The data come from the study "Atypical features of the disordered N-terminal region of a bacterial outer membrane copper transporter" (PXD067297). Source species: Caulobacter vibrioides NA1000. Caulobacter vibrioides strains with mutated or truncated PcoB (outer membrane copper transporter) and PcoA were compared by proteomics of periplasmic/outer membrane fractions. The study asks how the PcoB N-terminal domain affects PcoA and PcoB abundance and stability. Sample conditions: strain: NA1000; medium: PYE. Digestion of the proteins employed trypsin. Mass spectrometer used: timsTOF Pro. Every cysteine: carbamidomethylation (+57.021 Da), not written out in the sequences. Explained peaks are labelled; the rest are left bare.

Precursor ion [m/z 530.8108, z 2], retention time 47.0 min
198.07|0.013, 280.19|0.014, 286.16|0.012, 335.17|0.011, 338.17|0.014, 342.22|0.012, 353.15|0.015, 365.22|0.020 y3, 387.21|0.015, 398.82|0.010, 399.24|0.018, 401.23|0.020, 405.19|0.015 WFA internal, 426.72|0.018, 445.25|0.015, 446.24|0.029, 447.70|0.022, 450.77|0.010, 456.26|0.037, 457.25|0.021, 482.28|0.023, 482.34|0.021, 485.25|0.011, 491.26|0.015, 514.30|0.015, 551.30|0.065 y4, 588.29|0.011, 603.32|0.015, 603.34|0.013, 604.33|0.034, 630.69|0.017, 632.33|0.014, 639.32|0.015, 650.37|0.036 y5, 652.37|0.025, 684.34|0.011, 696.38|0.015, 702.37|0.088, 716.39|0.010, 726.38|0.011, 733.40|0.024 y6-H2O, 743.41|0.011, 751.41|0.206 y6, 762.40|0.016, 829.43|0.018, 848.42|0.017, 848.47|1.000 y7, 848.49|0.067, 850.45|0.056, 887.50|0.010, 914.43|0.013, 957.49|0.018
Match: VLPTVWFAK
Estimated confidence: high, 99%
Competing matches: none
Chemical formula: C54H81N11O11 | Monoisotopic mass: 1059.6117 Da | Share of listed intensity explained: 60% | Bond coverage: 5 of 8 | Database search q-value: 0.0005 | Protein: Deoxyguanosinetriphosphate triphosphohydrolase-like protein (CCNA_02087, B8GX62) | Taxon: Caulobacter vibrioides | Measured neutral mass: 1059.607 Da | Residues whose order the peaks leave open: V1-L2, F7-K9